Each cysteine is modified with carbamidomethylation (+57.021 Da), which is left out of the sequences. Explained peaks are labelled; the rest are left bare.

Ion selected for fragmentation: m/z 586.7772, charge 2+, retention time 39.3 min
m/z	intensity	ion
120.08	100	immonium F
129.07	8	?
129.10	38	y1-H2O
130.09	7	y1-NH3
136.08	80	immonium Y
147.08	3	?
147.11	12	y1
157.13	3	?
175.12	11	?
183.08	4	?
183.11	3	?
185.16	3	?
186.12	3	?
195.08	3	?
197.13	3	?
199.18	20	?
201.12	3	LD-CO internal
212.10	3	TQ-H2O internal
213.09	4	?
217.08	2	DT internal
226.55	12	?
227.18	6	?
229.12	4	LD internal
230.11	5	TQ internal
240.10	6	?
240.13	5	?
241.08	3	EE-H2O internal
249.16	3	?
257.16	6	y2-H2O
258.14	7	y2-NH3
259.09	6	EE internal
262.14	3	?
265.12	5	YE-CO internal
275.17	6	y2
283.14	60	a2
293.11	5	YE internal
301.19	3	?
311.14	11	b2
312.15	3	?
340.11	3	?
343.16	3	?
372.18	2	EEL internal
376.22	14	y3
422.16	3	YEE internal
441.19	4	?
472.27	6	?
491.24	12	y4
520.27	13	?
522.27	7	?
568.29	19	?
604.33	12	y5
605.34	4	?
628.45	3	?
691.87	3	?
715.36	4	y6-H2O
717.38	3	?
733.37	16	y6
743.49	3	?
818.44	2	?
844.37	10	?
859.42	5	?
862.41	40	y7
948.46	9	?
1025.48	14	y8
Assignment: FYEELDTQK
Match probability: 0.99
Mods: none
Theoretical neutral mass: 1171.5397 Da
Mass error: +0.1 ppm
Bond coverage: 8 of 8
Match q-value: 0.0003
Source protein: Lysophospholipase (Ferpe_0057, H9U9M6)
Location: 210-218
Protein's organism: Fervidobacterium pennivorans
Neutral mass: 1171.540 Da
Residues the ladder does not order: none

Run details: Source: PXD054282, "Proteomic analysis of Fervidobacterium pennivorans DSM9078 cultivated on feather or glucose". Organism(s): Fervidobacterium pennivorans DSM 9078. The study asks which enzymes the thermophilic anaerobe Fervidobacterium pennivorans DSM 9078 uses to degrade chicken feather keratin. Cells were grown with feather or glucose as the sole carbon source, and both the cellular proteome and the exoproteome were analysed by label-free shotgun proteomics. Sample details: strain: DSM 9078; genome: CP003260. enzyme=trypsin. Run on Orbitrap Exploris 480.